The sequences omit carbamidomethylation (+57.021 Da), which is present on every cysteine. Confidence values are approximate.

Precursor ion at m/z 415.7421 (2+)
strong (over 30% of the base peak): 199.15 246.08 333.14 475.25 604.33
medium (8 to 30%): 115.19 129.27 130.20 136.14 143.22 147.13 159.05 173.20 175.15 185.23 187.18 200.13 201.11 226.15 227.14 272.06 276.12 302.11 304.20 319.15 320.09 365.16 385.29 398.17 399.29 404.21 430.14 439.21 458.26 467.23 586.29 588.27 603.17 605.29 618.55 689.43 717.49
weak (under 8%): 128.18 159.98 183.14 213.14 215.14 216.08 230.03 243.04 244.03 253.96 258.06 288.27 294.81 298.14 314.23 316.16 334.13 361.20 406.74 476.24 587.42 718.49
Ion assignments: 147.13 (y1), 159.05 (imm. W), 199.15 (a2), 227.14 (b2), 316.16 (y2-NH3), 333.14 (y2), 399.29 (a4), 404.21 (y3), 406.74 (parent-H2O^2), 458.26 (y4-NH3), 475.25 (y4), 476.24 (y4+i), 586.29 (y5-H2O), 604.33 (y5), 605.29 (y5+i), 717.49 (y6), 718.49 (y6+i)
Call: IIEAAWK
Probability: 99%
Mods: none | Molecular formula: C40H63N9O10 | Theoretical neutral mass: 829.4698 Da | Precursor mass error: -0.2 ppm | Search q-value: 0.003 | From protein: HemY N-terminal domain-containing protein (TK0001_5587, A0A2N9AXW1) | Taxon: Methylorubrum extorquens | Residues the ladder does not order: none

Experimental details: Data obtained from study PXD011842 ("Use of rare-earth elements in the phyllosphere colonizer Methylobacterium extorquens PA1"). Sampled organism(s): Methylorubrum extorquens PA1. Sample details: strain: PA1; material: bacterial cells; setting: in planta (Arabidopsis thaliana phyllosphere). The proteins were cleaved with trypsin. Spectra were acquired by HCD fragmentation; the instrument was Orbitrap Fusion. MS2 resolution: low (0.5 m/z tolerance).